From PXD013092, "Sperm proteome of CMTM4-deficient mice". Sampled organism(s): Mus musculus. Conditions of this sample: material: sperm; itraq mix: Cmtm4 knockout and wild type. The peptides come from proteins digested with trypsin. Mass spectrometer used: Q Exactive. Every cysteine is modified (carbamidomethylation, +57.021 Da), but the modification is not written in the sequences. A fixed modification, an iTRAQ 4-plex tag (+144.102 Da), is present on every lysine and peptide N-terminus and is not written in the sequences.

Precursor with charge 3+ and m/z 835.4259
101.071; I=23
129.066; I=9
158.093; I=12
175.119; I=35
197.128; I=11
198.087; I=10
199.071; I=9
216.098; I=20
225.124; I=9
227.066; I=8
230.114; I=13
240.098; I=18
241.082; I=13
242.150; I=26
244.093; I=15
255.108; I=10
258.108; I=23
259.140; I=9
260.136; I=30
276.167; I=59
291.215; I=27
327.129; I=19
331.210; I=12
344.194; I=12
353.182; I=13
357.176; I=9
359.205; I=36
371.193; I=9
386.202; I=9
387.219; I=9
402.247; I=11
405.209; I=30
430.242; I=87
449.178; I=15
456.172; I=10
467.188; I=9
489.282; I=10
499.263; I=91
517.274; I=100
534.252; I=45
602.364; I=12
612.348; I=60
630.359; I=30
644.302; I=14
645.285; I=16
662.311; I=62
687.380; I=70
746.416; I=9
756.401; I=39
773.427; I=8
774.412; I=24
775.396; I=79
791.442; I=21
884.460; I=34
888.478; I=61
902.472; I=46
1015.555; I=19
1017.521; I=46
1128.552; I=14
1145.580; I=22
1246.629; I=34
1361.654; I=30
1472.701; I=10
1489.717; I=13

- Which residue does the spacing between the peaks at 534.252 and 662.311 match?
  The match is glutamine (Q): gap 128.059, residue mass 128.059.

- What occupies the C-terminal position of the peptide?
  Arginine, R.

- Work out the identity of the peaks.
    175.119 y1 +R
  276.167 y2 +T
  405.209 y3 +E
  534.252 y4 +E
  662.311 y5 +Q
  775.396 y6 +L
  888.478 y7 +L
  1017.521 y8 +E
  1145.580 y9 +Q
  1246.629 y10 +T
  1361.654 y11 +D
  1489.717 y12 +Q
  260.136 b1 +D
  359.205 b2 +V
  430.242 b3 +A
  517.274 b4 +S
  630.359 b5 +L
  687.380 b6 +G
  774.412 b7 +S
  902.472 b8 +Q
  1015.555 b9 +L
  158.093 y1-NH3
  259.140 y2-NH3
  644.302 y5-H2O
  645.285 y5-NH3
  1128.552 y9-NH3
  499.263 b4-H2O
  612.348 b5-H2O
  756.401 b7-H2O
  884.460 b8-H2O
  331.210 a2
  402.247 a3
  489.282 a4
  602.364 a5
  746.416 a7
  198.087 internal-SQ-H2O
  216.098 internal-SQ
  230.114 internal-TQ
  240.098 internal-QE-H2O
  242.150 internal-QL
  244.093 internal-QD
  258.108 internal-QE
  353.182 internal-QEL-H2O
  357.176 internal-LQD
  371.193 internal-QEL
  386.202 internal-LGSQ
  101.071 imm. Q

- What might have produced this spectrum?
  DVASLGSQLQDTQELLQEETR
Probability: 99%

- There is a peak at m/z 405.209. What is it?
  The peak at m/z 405.209 comes from y3, that is, the last 3 residues (ETR), charge 1+.

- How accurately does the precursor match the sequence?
  The calculated m/z equals 835.4247; accordingly, the error equals +1.4 ppm.

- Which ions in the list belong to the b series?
  b1, b2, b3, b4, b5, b6, b7, b8 and b9.